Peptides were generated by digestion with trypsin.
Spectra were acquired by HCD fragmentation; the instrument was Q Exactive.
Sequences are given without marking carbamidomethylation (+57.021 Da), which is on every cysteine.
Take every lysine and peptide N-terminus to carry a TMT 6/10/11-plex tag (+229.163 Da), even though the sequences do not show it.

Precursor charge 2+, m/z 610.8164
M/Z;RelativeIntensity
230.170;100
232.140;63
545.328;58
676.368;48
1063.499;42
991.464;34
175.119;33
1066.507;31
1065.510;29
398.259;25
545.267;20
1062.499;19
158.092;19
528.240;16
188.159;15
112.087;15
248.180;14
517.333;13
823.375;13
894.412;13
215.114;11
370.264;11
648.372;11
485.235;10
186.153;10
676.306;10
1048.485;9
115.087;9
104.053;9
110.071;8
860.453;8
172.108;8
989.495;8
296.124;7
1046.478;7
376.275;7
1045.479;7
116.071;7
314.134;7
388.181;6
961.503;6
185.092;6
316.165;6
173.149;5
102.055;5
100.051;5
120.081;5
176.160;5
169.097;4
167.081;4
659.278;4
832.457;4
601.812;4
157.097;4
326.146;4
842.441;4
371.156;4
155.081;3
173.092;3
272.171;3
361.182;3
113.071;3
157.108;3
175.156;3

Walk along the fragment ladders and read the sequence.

Given a precursor m/z of 610.8164 and a charge of 2+, the neutral mass equals 1219.618 Da.

We read the y series from the C-terminus, starting from water plus a proton (19.018):
y1 175.119: +156.101 = R
y2 232.140: +57.021 = G
y3 361.182: +129.042 = E
y5 545.267: +184.085 = a gap, perhaps P + S
y6 676.306: +131.039 = M
y7 823.375: +147.069 = F
y8 894.412: +71.037 = A
From: last y ion; to: whole peptide (MH+); difference: 326.21 = P with the terminal +229.16

b ions in order from the N-terminus, measured from a proton (1.007):
b2 398.259: +397.252 = a gap, perhaps A + P, after taking off the terminal +229.16
b3 545.328: +147.069 = F
b4 676.368: +131.040 = M
b6 860.453: +184.085 = a gap, perhaps P + S
b7 989.495: +129.042 = E
Last b ion to whole peptide (MH+, less water): 213.12 = a gap, perhaps G + R, or N + V

So far the sequence reads PAFM[gap 184.085]EGR, with masses in place of the unread parts.

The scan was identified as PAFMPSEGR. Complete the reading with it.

PS accounts for the 184.085 gap (calc. 184.085).
Peptide mass: 1219.622 Da (calculated).

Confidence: firm
What each peak is:
- cleaved tag, 230.170
- y2, 232.140
- b3, 545.328
- b4, 676.368
- y1, 175.119
- b2, 398.259
- y5, 545.267
- y1-NH3, 158.092
- y5-NH3, 528.240
- immonium R-NH3, 112.087
- a3, 517.333
- y7, 823.375
- y8, 894.412
- y2-NH3, 215.114
- a2, 370.264
- a4, 648.372
- y6, 676.306
- immonium M, 104.053
- b6, 860.453
- b7, 989.495
- int(PSE-H2O), 296.124
- int(PSE), 314.134
- a7, 961.503
- int(PS), 185.092
- immonium E, 102.055
- immonium F, 120.081
- int(PS-H2O), 167.081
- y6-NH3, 659.278
- a6, 832.457
- prec-H2O 2+, 601.812
- int(PS-CO), 157.097
- b6-H2O, 842.441
- int(PSEG), 371.156
- y3, 361.182
- y1-H2O, 157.108